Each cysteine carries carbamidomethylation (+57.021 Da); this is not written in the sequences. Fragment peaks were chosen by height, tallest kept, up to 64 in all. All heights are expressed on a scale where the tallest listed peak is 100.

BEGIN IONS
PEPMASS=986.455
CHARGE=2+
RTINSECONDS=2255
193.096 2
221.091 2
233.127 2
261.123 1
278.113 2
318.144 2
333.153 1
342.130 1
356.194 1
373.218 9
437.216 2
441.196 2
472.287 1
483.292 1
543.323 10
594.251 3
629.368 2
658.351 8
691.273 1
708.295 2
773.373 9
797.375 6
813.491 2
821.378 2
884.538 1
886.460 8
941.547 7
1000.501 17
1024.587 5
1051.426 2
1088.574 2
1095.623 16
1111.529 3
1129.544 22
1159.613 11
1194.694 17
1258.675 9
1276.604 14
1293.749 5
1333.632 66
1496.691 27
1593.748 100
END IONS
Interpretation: GYGTPYGFENLDDAVPTR
Est. probability: 99%
Next best: -
Modified residues: none | Theoretical neutral mass: 1970.9010 Da | From protein: Uncharacterized protein (PPAR00522_LOCUS5810, A0A7S0YCV7)
Peak labels: [(1593.748, "y14"), (1333.632, "y12"), (1496.691, "y13"), (1129.544, "y10"), (1000.501, "y9"), (1276.604, "y11"), (543.323, "y5"), (373.218, "y3"), (773.373, "y7"), (658.351, "y6"), (886.460, "y8"), (797.375, "y14(2+)"), (1111.529, "y10-H2O"), (594.251, "internal PYGFE"), (233.127, "internal PY-CO"), (193.096, "a2"), (318.144, "internal PYG"), (278.113, "b3"), (221.091, "b2"), (708.295, "internal PYGFEN"), (472.287, "y4"), (356.194, "y3-NH3"), (261.123, "internal PY")]

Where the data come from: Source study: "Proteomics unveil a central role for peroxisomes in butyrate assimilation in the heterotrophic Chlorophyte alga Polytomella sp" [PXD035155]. Taxonomy: Polytomella sp. SAG 198.80. Sample details: strain: SAG 198.80; material: cells; medium: HBP medium with butyrate (1 gC/L); time: exponential growth phase. Protease used: trypsin. Source instrument: Q Exactive HF.